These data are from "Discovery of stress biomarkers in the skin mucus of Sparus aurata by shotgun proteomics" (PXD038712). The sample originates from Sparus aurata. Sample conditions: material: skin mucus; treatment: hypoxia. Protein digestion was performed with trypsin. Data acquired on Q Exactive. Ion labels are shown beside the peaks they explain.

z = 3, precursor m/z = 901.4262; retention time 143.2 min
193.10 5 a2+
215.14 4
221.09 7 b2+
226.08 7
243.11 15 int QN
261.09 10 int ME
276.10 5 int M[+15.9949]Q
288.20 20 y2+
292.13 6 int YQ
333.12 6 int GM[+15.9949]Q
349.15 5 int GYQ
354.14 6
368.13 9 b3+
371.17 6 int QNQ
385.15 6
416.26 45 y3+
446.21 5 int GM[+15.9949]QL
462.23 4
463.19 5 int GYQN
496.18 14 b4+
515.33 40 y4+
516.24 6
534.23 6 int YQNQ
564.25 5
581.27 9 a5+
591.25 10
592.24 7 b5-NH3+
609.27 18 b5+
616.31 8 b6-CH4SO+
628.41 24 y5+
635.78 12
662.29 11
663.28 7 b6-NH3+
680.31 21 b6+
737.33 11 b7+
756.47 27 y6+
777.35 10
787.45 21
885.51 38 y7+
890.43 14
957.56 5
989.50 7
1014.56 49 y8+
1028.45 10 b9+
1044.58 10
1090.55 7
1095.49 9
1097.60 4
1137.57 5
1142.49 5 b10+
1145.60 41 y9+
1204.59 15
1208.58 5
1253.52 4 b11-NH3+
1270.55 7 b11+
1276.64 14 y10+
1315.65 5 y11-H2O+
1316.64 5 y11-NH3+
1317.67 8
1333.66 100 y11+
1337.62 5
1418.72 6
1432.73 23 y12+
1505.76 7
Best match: YGM[+15.9949]QLAGYQNQVGMMEEQLVQLR
Match confidence: 99%
Intensity explained: 75% | Bond coverage: 19 of 22 | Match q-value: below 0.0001 | Taxon: Sparus aurata | Precursor neutral mass: 2701.257 Da | Order not fixed by the main ion series: Y1-G2, Y8-Q9, L22-R23